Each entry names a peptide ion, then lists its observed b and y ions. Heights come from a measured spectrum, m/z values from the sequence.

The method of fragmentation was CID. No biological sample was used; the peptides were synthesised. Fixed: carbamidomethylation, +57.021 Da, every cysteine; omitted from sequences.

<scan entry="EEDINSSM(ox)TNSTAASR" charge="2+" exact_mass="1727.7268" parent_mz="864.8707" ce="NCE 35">
<mz_array>807.396 592.305 800.349 706.348 1128.495 1242.538 954.431 1041.463 735.828 404.225 505.273 333.188 262.151 688.278 1325.516 1224.469 1396.553 1137.436 1467.590 477.719 487.203 564.751 775.310 1023.394</mz_array>
<intensity_array>100 86 68 56 52 48 40 38 32 28 28 22 16 12 12 10 10 8 8 6 6 6 6 6</intensity_array>
<label>"y8+" "y6+" "y15++" "y7+" "y11+" "y12+" "y9+" "y10+" "y14++" "y4+" "y5+" "y3+" "y2+" "b6+" "b12+" "b11+" "b13+" "b10+" "b14+" "y9++" "b4+" "y11++" "b7+" "b9+"</label>
</scan>

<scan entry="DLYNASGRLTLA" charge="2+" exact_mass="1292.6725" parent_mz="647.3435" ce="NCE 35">
<mz_array>602.820 1091.548 546.278 717.425 533.288 990.500 577.262 630.393 877.416 902.505 788.462 203.139 304.187 417.271 392.182 495.754 506.225 573.372 589.830 664.294 1065.569 229.118</mz_array>
<intensity_array>100 57 45 34 27 27 23 20 18 18 16 11 7 7 5 5 5 5 5 5 5 2</intensity_array>
<label>"b11++" "b10+" "b10++" "y7+" "y10++" "b9+" "b5+" "y6+" "b8+" "y9+" "y8+" "y2+" "y3+" "y4+" "b3+" "b9++" "b4+" "y5+" "y11++" "b6+" "y10+" "b2+"</label>
</scan>

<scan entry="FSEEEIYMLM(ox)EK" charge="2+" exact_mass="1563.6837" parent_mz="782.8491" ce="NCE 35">
<mz_array>830.379 667.315 423.191 735.320 536.275 943.463 898.383 1142.507 1072.505 1029.423 622.235 1201.548 1289.543 1418.585 1330.591 493.193 709.315 665.799 276.155 472.235 364.150 601.278 1417.623 235.108 415.693</mz_array>
<intensity_array>100 56 39 37 32 32 27 26 21 17 15 14 13 11 10 9 9 8 5 5 3 3 3 2 2</intensity_array>
<label>"y6+" "y5+" "y3+" "b6+" "y4+" "y7+" "b7+" "b9+" "y8+" "b8+" "b5+" "y9+" "b10+" "b11+" "y10+" "b4+" "y11++" "y10++" "y2+" "y7++" "b3+" "y9++" "y11+" "b2+" "y6++"</label>
</scan>

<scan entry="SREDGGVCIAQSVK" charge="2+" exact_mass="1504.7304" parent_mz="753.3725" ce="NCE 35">
<mz_array>1018.535 488.210 1045.473 974.436 1173.532 532.309 1359.632 861.352 701.321 805.424 333.213 645.393 1260.564 630.786 1262.604 709.856 373.183 461.272 680.320 1133.562 246.181 523.240 509.771 602.253 961.514 545.231 587.269 904.492 431.180 567.285 244.140 452.750 481.260 487.722 631.806 351.164</mz_array>
<intensity_array>100 98 56 54 42 38 37 35 30 30 21 21 21 20 18 13 10 10 10 10 8 8 7 7 7 6 6 6 4 4 2 2 2 2 2 1</intensity_array>
<label>"y10+" "b4+" "b10+" "b9+" "b11+" "y5+" "b13+" "b8+" "b7+" "y7+" "y3+" "y6+" "b12+" "b12++" "y12+" "y13++" "b3+" "y4+" "b13++" "y11+" "y2+" "b10++" "y10++" "b6+" "y9+" "b5+" "b11++" "y8+" "b8++" "y11++" "b2+" "y8++" "y9++" "b9++" "y12++" "b7++"</label>
</scan>

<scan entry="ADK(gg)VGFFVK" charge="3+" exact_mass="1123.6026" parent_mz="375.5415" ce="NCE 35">
<mz_array>597.340 469.777 264.642 393.250 429.209 299.173 540.318 270.663 528.278 187.071 348.708 215.108 366.687 293.153 246.181 527.290 585.299 147.113 696.408 197.128 440.222 489.756 732.367</mz_array>
<intensity_array>100 41 30 29 27 24 21 17 17 15 14 10 9 7 5 5 5 4 4 3 3 2 1</intensity_array>
<label>"y5+" "y7++" "b4++" "y3+" "b3+" "y5++" "y4+" "y4++" "b4+" "b2+" "y6++" "b3++" "b6++" "b5++" "y2+" "y8++" "b5+" "y1+" "y6+" "y3++" "b7++" "b8++" "b6+"</label>
</scan>

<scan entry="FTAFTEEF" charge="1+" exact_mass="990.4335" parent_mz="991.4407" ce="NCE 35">
<mz_array>826.362 697.319 672.288 525.219 743.325 568.277 844.372 467.229 320.160 424.171</mz_array>
<intensity_array>100 46 19 16 16 13 9 6 3 3</intensity_array>
<label>"b7+" "b6+" "y5+" "y4+" "y6+" "b5+" "y7+" "b4+" "b3+" "y3+"</label>
</scan>

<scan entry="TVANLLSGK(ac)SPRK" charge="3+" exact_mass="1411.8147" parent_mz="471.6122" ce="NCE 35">
<mz_array>606.857 201.123 571.338 457.775 656.391 401.233</mz_array>
<intensity_array>100 7 4 3 2 1</intensity_array>
<label>"y11++" "b2+" "y10++" "y8++" "y12++" "y7++"</label>
</scan>

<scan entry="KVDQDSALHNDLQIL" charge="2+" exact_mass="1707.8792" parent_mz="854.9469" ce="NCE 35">
<mz_array>789.400 732.857 994.495 1223.565 1336.649 586.283 668.828 715.398 1123.611 612.286 741.365 744.352 1366.696 343.198 965.541 1108.538 497.751 683.852 1238.638 373.245 426.732 471.256 486.329 554.773 601.356 619.822 673.315 857.436 1036.579 1464.708 1481.723 1580.792</mz_array>
<intensity_array>100 55 15 12 9 8 8 8 8 7 6 6 6 5 4 4 3 3 3 2 2 2 2 2 2 2 2 2 2 2 2 1</intensity_array>
<label>"b14++" "b13++" "b9+" "b11+" "b12+" "b5+" "b12++" "y6+" "y10+" "b11++" "y13++" "b7+" "y12+" "b3+" "y8+" "b10+" "b9++" "y12++" "y11+" "y3+" "y7++" "b4+" "y4+" "b10++" "y5+" "y11++" "b6+" "b8+" "y9+" "b13+" "y13+" "y14+"</label>
</scan>

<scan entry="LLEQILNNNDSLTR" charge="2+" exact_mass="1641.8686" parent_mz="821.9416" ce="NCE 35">
<mz_array>933.438 1046.522 597.361 710.445 476.283 1159.607 705.353 708.857 580.307 484.277 591.310 938.531 1167.600 1287.665 644.336 276.167 389.251 356.218 765.400 1052.573 1254.632 1367.717 1468.764 467.223 1416.708</mz_array>
<intensity_array>100 95 37 34 25 25 20 20 16 15 12 10 10 9 8 7 6 5 4 4 4 4 4 3 3</intensity_array>
<label>"y8+" "y9+" "b5+" "b6+" "y4+" "y10+" "y6+" "y12++" "y10++" "b4+" "y5+" "b8+" "b10+" "y11+" "y11++" "y2+" "y3+" "b3+" "y13++" "b9+" "b11+" "b12+" "b13+" "y8++" "y12+"</label>
</scan>

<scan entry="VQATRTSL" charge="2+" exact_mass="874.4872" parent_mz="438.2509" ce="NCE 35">
<mz_array>648.367 372.704 228.134 388.717 577.330 657.368 329.188 219.134 299.171 744.400 400.219 132.102 556.320 278.664 320.182 476.283 776.426</mz_array>
<intensity_array>100 41 36 14 14 14 13 11 8 7 6 4 3 2 2 2 1</intensity_array>
<label>"y6+" "b7++" "b2+" "y7++" "y5+" "b6+" "b6++" "y2+" "b3+" "b7+" "b4+" "y1+" "b5+" "b5++" "y3+" "y4+" "y7+"</label>
</scan>

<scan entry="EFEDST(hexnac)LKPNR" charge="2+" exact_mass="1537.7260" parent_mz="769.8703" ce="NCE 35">
<mz_array>386.215 567.293 514.310 1018.553 705.349 509.780 521.188 631.815 466.264 627.394 682.814 1262.622 931.521 608.220 625.793 1133.580 277.118 314.200 1153.526 406.161 1409.691 1025.431 1364.622</mz_array>
<intensity_array>100 55 47 47 38 25 19 17 15 11 7 7 6 4 4 4 3 3 3 2 2 1 1</intensity_array>
<label>"y3+" "y8++" "y4+" "y7+" "y10++" "y7++" "b4+" "y9++" "y6++" "y5+" "b10++" "y9+" "y6+" "b5+" "b9++" "y8+" "b2+" "y5++" "b8+" "b3+" "y10+" "b7+" "b10+"</label>
</scan>